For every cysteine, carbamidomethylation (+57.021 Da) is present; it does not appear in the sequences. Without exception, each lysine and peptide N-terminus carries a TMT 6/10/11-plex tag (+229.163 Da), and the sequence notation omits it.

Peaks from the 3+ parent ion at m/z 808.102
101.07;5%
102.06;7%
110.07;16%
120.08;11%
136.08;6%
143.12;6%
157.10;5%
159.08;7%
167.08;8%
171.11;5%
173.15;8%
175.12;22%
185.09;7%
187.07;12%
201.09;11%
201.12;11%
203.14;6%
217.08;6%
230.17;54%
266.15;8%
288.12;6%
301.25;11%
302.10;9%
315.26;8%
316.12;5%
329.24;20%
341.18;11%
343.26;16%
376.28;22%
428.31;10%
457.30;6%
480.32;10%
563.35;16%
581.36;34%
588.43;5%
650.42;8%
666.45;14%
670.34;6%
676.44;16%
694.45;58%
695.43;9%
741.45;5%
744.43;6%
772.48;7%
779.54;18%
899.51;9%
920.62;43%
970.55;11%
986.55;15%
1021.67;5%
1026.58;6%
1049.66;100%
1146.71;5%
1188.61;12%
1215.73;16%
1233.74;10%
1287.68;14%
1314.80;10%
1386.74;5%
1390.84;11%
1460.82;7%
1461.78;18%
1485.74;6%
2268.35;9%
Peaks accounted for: 203.14 y2 +IA | 343.26 b1 +I | 480.32 b2 +H | 581.36 b3 +T | 694.45 b4 +L | 920.62 b6 +II | 1049.66 b7 +E | 1146.71 b8 +P | 1233.74 b9 +S | 695.43 b11++ +VG | 563.35 b3-H2O | 676.44 b4-H2O | 1215.73 b9-H2O | 1314.80 b10-H2O | 986.55 b17-H2O++ | 315.26 a1 | 666.45 a4 | 1021.67 a7 | 143.12 GL-CO internal | 157.10 VG internal | 159.08 DA-CO internal | 167.08 PS-H2O internal | 171.11 GL internal | 185.09 PS internal | 187.07 DA internal | 201.09 AE internal | 217.08 TD internal | 288.12 TDA internal | 302.10 ADD internal | 316.12 DAE internal | 341.18 PSVG internal | 102.06 imm(E) | 110.07 imm(H) | 230.17 cleaved tag
Suggested sequence: IHTLIIEPSVGLTDAEADDIA, 99%
Modified residues: only the fixed ones
Chemical formula: C104[13C]4H177N24[15N]O37
Calculated monoisotopic mass: 2421.2842 Da
Intensity explained: 65%
Cleavages seen: 10 of 20
Species: Cupriavidus necator
Peptide ends: one end was not made by the enzyme
Order not shown by the fragments: V10-G11, L12-D19, I20-A21

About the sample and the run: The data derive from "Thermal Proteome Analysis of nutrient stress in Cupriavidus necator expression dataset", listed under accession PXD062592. The biological material was derived from Cupriavidus necator H16. The sample: strain: H16; material: cells. Enzyme: trypsin. Recorded on Q Exactive. Multiply charged fragments may be listed at their singly charged m/z, since the data were charge-deconvoluted.